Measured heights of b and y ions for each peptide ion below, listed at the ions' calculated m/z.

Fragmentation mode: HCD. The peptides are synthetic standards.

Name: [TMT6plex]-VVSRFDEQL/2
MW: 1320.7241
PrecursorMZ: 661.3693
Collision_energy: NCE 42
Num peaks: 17
132.102 7 y1
260.160 4 y2
329.239 43 b1
336.224 23 b4^2
409.758 4 b5^2
428.307 37 b2
467.271 100 b6^2
515.339 17 b3
531.793 19 b7^2
595.822 8 b8^2
671.440 1 b4
807.400 3 y6
818.509 1 b5
894.432 5 y7
933.536 3 b6
993.500 12 y8
1062.578 2 b7

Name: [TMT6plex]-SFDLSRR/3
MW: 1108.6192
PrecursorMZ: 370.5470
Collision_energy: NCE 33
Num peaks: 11
175.119 19 y1
209.630 3 y3^2
266.172 100 y4^2
317.202 11 b1
323.685 2 y5^2
397.219 3 y6^2
418.252 4 y3
464.271 12 b2
468.261 4 b6^2
579.298 41 b3
692.382 1 b4

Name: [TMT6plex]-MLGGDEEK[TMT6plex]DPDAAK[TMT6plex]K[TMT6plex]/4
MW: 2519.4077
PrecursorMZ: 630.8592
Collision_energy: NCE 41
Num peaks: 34
361.211 32 b1
367.270 2 y2^2
376.276 20 y1
402.789 5 y3^2
438.308 66 y4^2
474.295 13 b2
495.821 2 y5^2
520.662 3 y8^3
531.316 6 b3
544.347 100 y6^2
563.677 2 y9^3
588.338 5 b4
601.861 4 y7^2
606.691 8 y10^3
659.857 6 b8^2
664.040 1 y12^3
683.047 3 y13^3
703.365 28 b5
715.720 1 b14^3
717.371 55 b9^2
720.742 5 y14^3
733.534 4 y2
804.571 3 y3
823.411 15 b11^2
832.407 8 b6
858.929 2 b12^2
875.608 7 y4
961.450 10 b7
990.635 2 y5
1024.067 3 y13^2
1080.609 1 y14^2
1087.688 12 y6
1202.714 2 y7
1433.735 3 b9

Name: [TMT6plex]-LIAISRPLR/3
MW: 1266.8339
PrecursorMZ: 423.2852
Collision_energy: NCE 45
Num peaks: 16
175.119 68 y1
193.132 3 y3^2
271.182 15 y4^2
288.203 8 y2
343.254 100 b1
371.240 2 y6^2
385.256 34 y3
406.759 3 y7^2
442.300 2 b6^2
456.338 81 b2
463.301 4 y8^2
527.375 40 b3
541.357 4 y4
628.389 2 y5
640.460 4 b4
812.510 4 y7

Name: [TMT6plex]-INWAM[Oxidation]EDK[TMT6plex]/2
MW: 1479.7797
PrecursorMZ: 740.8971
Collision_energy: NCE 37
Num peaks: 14
343.254 56 b1
376.276 100 y1
457.297 62 b2
491.303 25 y2
620.345 23 y3
643.377 38 b3
714.414 38 b4
767.381 4 y4
838.418 5 y5
861.449 2 b5
990.492 2 b6
1024.497 5 y6
1105.519 4 b7
1138.540 6 y7

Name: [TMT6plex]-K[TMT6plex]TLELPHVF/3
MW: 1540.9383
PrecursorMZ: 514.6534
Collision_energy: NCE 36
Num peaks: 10
166.086 2 y1
265.155 2 y2
344.742 1 b2^2
401.284 4 b3^2
465.805 60 b4^2
522.347 100 b5^2
570.873 12 b6^2
639.403 4 b7^2
930.602 4 b4
1043.687 3 b5

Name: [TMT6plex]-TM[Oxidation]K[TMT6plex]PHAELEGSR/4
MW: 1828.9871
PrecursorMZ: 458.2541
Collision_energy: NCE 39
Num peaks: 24
175.119 34 y1
262.151 6 y2
281.153 4 y5^2
319.172 70 y3
331.218 13 b1
357.212 34 b5^3
380.892 11 b6^3
418.259 100 b3^2
423.906 23 b7^3
448.215 72 y4
449.723 11 y8^2
461.600 2 b8^3
466.786 6 b4^2
478.253 2 b2
498.249 11 y9^2
504.615 4 b9^3
535.315 19 b5^2
561.299 79 y5
570.834 2 b6^2
635.355 6 b7^2
690.342 57 y6
761.379 55 y7
898.438 9 y8
995.490 4 y9

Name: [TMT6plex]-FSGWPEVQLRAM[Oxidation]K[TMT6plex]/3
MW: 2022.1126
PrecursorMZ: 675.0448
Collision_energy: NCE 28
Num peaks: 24
376.276 28 y1
377.239 32 b1
432.270 1 y5^2
464.271 15 b2
521.292 25 b3
523.311 4 y2
545.834 26 y7^2
594.348 10 y3
610.355 1 y8^2
658.882 21 y9^2
707.371 79 b4
715.393 15 b10^2
750.912 4 b11^2
751.921 4 y10^2
780.432 10 y11^2
804.424 1 b5
823.948 22 y12^2
824.429 16 b12^2
933.467 100 b6
1032.535 16 b7
1160.594 12 b8
1273.678 6 b9
1316.756 7 y9
1646.889 6 y12

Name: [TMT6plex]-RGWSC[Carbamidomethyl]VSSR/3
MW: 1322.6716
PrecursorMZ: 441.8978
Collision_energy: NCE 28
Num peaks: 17
175.119 72 y1
193.639 11 b1^2
222.150 10 b2^2
262.151 14 y2
304.645 21 y5^2
315.190 6 b3^2
348.161 7 y6^2
349.183 88 y3
358.706 14 b4^2
438.721 59 b5^2
448.251 100 y4
488.255 44 b6^2
531.771 86 b7^2
575.287 80 b8^2
608.282 49 y5
695.314 27 y6
881.393 8 y7